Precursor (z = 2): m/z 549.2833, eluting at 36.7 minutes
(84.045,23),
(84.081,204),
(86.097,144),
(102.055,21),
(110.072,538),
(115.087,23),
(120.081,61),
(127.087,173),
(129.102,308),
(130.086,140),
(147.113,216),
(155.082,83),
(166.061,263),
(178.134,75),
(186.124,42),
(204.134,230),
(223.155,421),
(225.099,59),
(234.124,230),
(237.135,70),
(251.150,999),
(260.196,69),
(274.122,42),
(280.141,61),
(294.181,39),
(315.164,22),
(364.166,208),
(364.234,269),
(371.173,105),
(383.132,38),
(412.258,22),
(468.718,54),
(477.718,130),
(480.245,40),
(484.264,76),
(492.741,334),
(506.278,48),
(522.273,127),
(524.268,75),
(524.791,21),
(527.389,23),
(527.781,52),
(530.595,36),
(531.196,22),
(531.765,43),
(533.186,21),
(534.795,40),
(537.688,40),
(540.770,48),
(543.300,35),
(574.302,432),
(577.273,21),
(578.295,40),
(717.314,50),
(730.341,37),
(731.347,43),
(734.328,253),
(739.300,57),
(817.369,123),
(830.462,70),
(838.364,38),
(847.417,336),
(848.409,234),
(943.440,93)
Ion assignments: 147.113 (y1); 204.134 (y2); 364.166 (y3); 574.302 (y5); 734.328 (y6); 847.417 (y7); 492.741 (y8++); 251.150 (b2); 364.234 (b3); 524.268 (b4); 129.102 (y1-H2O); 130.086 (y1-NH3); 186.124 (y2-H2O); 223.155 (a2); 540.770 (prec-NH3++); 274.122 (LC(cam) internal); 371.173 (LC(cam)P internal); 84.081 (immonium K-NH3); 86.097 (immonium L/I); 110.072 (immonium H)
Call: LHLC(cam)PLC(cam)GK
Match confidence: very strong, 99%
Mods: carbamidomethylation on C4 and carbamidomethylation on C7
Chemical formula: C47H80N14O12S2
Precursor error: -0.1 ppm
Backbone bonds with an ion: 7 of 8
Observed mass: 1096.552 Da

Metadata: The sample was taken from Homo sapiens. Sample conditions: strain: U2OS; treatment: hydroxyurea; time: 24 h; extract: His10-SUMO-2 conjugate purification (denaturing). The enzyme used for digestion was trypsin. For these spectra the fragmentation method was HCD.